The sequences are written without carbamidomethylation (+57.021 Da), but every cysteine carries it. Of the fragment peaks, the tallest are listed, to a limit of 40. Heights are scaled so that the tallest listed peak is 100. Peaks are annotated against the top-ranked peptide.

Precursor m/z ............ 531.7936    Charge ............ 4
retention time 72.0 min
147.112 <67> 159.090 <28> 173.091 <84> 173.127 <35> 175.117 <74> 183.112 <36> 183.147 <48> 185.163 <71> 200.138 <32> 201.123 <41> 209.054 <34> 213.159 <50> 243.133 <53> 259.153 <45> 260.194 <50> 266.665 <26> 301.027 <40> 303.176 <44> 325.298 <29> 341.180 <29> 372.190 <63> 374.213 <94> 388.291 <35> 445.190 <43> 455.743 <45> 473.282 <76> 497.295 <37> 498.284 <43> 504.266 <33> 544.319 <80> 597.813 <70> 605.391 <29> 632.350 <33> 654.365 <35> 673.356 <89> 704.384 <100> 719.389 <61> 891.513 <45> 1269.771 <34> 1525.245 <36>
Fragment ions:
147.112 y1
260.194 y2
445.190 internal TVDE
455.743 b8²⁺
504.266 y4
597.813 b11²⁺
654.365 b12²⁺
704.384 y6
Leading candidate: KRGPELDNIGNLLTVDEIK [probable, 90%]
Elemental formula: C92H158N26O31 | Monoisotopic mass: 2123.1586 Da | Error: -6.3 ppm | Intensity explained: 22% | Backbone bonds with an ion: 7 of 18 | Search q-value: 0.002 | Source protein: Putative Monoheme cytochrome c (NITMOv2_0733, A0A0K2G8I5) | Position in protein: 190-208 | Species: Nitrospira moscoviensis | Observed mass: 2123.145 Da | Residues the ladder does not order: K1-N8, I9-N11, T14-V15, D16-E17

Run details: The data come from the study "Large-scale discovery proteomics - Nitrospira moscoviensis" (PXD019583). Sample from Nitrospira moscoviensis. Conditions of this sample: run type: fraction series; strain: M-1; genome: NZ_CP011801.1; material: cells; medium: NOB mineral salts medium with nitrite; setting: membrane bioreactor, steady state; extract: soluble protein fraction, high pH reversed-phase fractionated; fraction: high pH fraction 5. enzyme=trypsin. Recorded on Q Exactive.